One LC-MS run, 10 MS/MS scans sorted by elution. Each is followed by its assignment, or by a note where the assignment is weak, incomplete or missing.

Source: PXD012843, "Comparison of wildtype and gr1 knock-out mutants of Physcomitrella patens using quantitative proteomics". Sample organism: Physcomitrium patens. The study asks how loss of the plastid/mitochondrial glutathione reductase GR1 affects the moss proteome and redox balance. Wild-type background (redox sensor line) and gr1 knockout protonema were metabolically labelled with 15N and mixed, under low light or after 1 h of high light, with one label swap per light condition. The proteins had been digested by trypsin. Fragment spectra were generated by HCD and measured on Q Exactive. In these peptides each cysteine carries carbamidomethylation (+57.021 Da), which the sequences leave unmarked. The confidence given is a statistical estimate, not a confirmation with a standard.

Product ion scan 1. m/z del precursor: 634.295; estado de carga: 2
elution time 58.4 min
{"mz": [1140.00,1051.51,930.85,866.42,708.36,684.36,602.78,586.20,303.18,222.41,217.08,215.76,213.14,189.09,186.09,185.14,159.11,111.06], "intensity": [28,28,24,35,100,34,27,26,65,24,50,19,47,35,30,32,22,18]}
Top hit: SEGQGTPTTDFK
Certainty: probable
Backbone bonds with an ion: 3 of 11
Matched peaks:
y6 708.36
y8 866.42
y10 1051.51
b2 217.08
a2 189.09

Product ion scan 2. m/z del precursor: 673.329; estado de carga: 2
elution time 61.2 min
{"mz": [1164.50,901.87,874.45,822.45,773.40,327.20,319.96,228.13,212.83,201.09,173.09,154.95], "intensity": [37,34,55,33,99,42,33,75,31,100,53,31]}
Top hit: AEEAATPAEEVTK
Certainty: probable
Backbone bonds with an ion: 3 of 12
Matched peaks:
y7 773.40
y8 874.45
b2 201.09
a2 173.09

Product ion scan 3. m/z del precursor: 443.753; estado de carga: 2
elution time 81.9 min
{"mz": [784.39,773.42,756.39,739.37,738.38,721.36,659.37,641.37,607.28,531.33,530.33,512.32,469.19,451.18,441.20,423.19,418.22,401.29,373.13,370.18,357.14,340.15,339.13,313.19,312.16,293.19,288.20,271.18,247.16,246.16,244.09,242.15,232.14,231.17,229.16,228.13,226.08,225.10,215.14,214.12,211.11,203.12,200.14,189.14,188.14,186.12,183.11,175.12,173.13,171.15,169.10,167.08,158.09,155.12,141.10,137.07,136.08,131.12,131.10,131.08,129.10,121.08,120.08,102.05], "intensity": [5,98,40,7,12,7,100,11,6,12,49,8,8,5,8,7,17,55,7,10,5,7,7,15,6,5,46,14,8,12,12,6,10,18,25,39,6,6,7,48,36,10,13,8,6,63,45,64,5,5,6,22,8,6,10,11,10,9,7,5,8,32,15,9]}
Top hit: LNEEILR
Certainty: secure
Backbone bonds with an ion: 6 of 6
Matched peaks:
y1 175.12
y2 288.20
y3 401.29
y4 530.33
y5 659.37
y6 773.42
b2 228.13
y1-NH3 158.09
y2-NH3 271.18
y4-H2O 512.32
y5-H2O 641.37
y6-NH3 756.39
b2-NH3 211.11
b3-NH3 340.15
b4-NH3 469.19
a2 200.14
internal-NE-H2O 226.08
internal-NE 244.09
internal-NEE 373.13
E immonium 102.05

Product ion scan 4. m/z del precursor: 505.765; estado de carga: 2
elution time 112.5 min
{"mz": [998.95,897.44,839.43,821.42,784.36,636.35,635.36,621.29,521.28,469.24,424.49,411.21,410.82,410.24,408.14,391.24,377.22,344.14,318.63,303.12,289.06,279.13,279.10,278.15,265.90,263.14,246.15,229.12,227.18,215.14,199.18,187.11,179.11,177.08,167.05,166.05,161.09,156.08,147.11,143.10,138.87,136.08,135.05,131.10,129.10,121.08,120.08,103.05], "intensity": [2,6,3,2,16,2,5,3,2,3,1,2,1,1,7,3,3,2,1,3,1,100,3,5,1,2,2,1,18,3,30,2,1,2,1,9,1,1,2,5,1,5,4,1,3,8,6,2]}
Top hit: not identified

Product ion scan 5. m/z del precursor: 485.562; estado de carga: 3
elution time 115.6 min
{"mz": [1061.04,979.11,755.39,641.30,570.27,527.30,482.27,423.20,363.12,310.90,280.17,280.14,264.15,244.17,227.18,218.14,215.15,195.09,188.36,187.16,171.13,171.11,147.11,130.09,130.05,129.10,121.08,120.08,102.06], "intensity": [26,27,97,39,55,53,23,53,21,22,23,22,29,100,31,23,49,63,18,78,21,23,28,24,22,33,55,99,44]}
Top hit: GHIDFENDPWPK
Certainty: secure
Backbone bonds with an ion: 6 of 11
Matched peaks:
y1 147.11
y2 244.17
y4 527.30
y4^2+ 264.15
b2 195.09
b4 423.20
b5 570.27
y1-H2O 129.10
y1-NH3 130.09
E immonium 102.06
F immonium 120.08

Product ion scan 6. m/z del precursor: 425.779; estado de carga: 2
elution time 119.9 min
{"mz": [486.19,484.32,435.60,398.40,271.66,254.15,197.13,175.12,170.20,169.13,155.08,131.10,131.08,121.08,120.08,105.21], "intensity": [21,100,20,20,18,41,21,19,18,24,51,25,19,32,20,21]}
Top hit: GPVIPVIR
Certainty: uncertain
Alternatives: GPVIPVLR (outside chance); GPVLPVLR (outside chance)
Leucine and isoleucine cannot be told apart here.
Matched peaks (first sequence):
y1 175.12
y4 484.32
b2 155.08
b3 254.15
internal-PV-CO 169.13
internal-PV 197.13

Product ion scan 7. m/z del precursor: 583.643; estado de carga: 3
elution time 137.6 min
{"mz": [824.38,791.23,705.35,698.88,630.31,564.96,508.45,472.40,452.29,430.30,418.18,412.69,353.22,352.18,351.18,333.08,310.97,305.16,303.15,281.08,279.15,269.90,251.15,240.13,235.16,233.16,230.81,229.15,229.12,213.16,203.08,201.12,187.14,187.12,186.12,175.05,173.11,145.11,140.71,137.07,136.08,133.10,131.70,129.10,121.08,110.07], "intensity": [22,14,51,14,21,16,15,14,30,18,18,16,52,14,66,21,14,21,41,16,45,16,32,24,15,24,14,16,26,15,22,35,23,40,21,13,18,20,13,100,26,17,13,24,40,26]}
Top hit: GKVESELSTICDGILK
Certainty: favoured
Matched peaks:
y3^2+ 187.14
y4 430.30
y6 705.35
b2 186.12
b6 630.31
y1-H2O 129.10

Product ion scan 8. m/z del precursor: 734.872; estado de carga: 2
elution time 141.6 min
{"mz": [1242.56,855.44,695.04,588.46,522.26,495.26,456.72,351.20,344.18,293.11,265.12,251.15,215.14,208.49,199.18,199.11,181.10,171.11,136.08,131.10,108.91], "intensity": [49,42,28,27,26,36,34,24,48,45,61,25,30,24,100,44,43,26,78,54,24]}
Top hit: IIEEEFNVSGFGK
Certainty: probable
Backbone bonds with an ion: 4 of 12
Matched peaks:
y3 351.20
y5 495.26
y8 855.44
y11 1242.56
a2 199.18

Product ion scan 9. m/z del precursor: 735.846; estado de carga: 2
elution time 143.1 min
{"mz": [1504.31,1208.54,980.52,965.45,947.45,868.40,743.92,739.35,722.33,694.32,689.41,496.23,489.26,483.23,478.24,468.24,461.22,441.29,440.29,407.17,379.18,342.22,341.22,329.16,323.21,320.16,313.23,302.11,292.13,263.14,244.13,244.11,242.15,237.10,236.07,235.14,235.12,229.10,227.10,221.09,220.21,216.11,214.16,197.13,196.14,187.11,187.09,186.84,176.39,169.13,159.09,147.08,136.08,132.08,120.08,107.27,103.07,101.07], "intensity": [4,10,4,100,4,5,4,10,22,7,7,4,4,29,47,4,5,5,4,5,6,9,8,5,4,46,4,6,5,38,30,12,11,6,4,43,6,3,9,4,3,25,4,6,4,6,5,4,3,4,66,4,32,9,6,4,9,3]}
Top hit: no confident match

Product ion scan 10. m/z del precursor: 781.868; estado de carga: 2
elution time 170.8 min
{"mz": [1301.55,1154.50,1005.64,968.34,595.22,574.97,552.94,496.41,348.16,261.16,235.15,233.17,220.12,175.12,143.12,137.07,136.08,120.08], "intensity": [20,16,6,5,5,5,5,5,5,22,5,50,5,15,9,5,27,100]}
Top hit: not identified